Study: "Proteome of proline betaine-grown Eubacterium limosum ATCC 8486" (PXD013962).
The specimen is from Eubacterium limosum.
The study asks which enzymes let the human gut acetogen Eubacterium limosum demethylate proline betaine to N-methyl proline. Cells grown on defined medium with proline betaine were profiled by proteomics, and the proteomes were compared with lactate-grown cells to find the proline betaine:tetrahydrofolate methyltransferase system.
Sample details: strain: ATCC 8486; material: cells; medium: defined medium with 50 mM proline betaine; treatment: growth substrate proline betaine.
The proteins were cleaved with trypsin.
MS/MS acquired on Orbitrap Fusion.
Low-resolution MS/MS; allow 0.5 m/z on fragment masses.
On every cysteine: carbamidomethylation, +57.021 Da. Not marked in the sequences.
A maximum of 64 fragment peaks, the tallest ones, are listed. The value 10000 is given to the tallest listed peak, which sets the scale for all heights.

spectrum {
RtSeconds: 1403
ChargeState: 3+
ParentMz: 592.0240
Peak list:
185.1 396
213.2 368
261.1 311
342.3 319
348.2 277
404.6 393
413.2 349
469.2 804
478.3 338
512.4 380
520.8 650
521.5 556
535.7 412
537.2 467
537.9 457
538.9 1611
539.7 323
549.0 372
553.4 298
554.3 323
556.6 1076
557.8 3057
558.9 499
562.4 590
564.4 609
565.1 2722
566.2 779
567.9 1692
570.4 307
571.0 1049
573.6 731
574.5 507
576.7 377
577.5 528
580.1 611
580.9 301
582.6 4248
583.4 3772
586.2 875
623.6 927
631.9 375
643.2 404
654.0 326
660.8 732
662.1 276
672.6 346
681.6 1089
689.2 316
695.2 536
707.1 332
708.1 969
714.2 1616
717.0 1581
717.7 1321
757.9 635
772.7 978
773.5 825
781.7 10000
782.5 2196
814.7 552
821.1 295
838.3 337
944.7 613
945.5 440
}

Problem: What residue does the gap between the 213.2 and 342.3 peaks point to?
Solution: The residue matching the gap of 129.1 is glutamate (E), residue mass 129.0.

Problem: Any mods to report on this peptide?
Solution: No, nothing to report.

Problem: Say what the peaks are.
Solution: 261.1 y2 +NK; 469.2 y4 +AH; 582.6 y5 +I; 567.9 y10++; 631.9 y11++ +Q; 681.6 y12++ +V; 717.0 y13++ +A; 781.7 y14++ +E; 213.2 b2 +VI; 342.3 b3 +E; 413.2 b4 +A; 512.4 b5 +V; 708.1 y13-H2O++; 772.7 y14-H2O++; 185.1 a2; 586.2 prec-H2O+++

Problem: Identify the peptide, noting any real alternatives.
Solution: VIEAVQKPTLIIAHNK (prob. 0.99)

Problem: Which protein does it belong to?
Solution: UvrABC system protein B (uvrB, A0ABT5UUB4), residues 51 to 66.